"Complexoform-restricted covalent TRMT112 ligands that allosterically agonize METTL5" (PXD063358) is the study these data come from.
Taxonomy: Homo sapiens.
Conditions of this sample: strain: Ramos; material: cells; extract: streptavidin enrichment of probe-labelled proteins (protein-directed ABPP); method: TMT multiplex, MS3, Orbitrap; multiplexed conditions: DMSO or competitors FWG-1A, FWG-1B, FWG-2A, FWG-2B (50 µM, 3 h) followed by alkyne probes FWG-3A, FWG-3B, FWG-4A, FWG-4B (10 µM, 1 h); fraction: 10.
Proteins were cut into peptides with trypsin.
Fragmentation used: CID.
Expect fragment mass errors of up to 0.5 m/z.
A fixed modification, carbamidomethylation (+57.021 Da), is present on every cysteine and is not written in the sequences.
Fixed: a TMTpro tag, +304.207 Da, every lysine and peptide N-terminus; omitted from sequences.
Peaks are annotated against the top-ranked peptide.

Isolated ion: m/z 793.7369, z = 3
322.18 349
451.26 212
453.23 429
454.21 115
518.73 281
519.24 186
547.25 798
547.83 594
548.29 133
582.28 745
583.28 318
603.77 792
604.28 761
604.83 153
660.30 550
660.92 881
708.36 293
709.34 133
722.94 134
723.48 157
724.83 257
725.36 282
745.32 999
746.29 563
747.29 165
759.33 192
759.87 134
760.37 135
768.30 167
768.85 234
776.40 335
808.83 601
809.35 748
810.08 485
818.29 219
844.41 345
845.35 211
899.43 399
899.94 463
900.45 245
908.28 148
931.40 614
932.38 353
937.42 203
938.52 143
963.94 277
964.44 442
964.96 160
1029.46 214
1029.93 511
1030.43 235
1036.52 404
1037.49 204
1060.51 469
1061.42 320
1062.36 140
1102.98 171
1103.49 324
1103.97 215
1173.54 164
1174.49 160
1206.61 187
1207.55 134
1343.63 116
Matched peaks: [(322.18, "y2 +FR"), (453.23, "y3 +M"), (582.28, "y4 +E"), (745.32, "y5 +Y"), (844.41, "y6 +V"), (931.40, "y7 +S"), (1060.51, "y8 +E"), (1173.54, "y9 +L"), (1343.63, "y11 +GL"), (708.36, "b4"), (809.35, "b5 +T"), (937.42, "b6 +Q"), (1036.52, "b7 +V"), (1206.61, "b9 +GL"), (603.77, "b9(2+)"), (660.30, "b10(2+) +L"), (725.36, "b11(2+) +E"), (768.85, "b12(2+) +S"), (818.29, "b13(2+) +V"), (899.94, "b14(2+) +Y"), (964.44, "b15(2+) +E"), (1029.93, "b16(2+) +M"), (1103.49, "b17(2+) +F"), (454.21, "y3 13C"), (583.28, "y4 13C"), (709.34, "b4 13C"), (746.29, "y5 13C"), (845.35, "y6 13C"), (932.38, "y7 13C"), (938.52, "b6 13C"), (1037.49, "b7 13C"), (1061.42, "y8 13C"), (1207.55, "b9 13C")]
Shortlist:
1. GSCVTQVGLLESVYEMFR (99%)
Mods: only the fixed ones
Chemical formula: C98[13C]7H168N24[15N]2O32S2
Intensity explained: 58%
Stretches of unproven order: G1-V4, G8-L9